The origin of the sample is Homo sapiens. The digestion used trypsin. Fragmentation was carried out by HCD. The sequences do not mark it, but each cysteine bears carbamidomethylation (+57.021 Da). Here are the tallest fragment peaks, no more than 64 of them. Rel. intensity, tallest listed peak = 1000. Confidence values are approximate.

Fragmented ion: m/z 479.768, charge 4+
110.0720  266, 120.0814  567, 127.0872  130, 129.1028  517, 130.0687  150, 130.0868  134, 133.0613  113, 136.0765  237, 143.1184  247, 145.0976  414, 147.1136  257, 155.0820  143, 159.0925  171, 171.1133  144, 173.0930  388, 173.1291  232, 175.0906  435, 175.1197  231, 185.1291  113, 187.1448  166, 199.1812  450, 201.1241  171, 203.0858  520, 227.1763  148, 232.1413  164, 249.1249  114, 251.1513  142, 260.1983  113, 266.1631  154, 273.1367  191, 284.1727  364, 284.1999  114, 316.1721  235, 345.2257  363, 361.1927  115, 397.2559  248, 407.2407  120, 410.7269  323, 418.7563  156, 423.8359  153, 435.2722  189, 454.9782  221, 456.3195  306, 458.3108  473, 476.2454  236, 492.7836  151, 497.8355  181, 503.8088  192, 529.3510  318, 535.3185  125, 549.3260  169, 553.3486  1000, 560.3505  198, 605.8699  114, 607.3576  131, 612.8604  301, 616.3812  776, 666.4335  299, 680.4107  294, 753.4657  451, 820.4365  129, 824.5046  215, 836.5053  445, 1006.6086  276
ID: ATNWAKFTATASLGVIHK
Confidence: 0.99
Modifications: none | Formula: C88H138N24O24 | Backbone bonds with an ion: 9 of 17 | Protein match: 26S proteasome non-ATPase regulatory subunit 1 (PSMD1, Q99460) | Location: 396-413 | Protein's organism: Homo sapiens | Measured neutral mass: 1915.043 Da | Residues the ladder does not order: A1-T2, N3-F7, T8-T10, G14-V15
Fragment ions: {"553.3486": "y5", "120.0814": "immonium F", "129.1028": "y1-H2O", "753.4657": "y7", "145.0976": "a2", "173.0930": "b2", "284.1727": "y2", "666.4335": "y6", "110.0720": "immonium H", "147.1136": "y1", "397.2559": "y3", "824.5046": "y8", "159.0925": "immonium W", "549.3260": "y11²⁺", "266.1631": "y2-H2O", "155.0820": "b2-H2O", "130.0868": "y1-NH3", "407.2407": "internal GVIH"}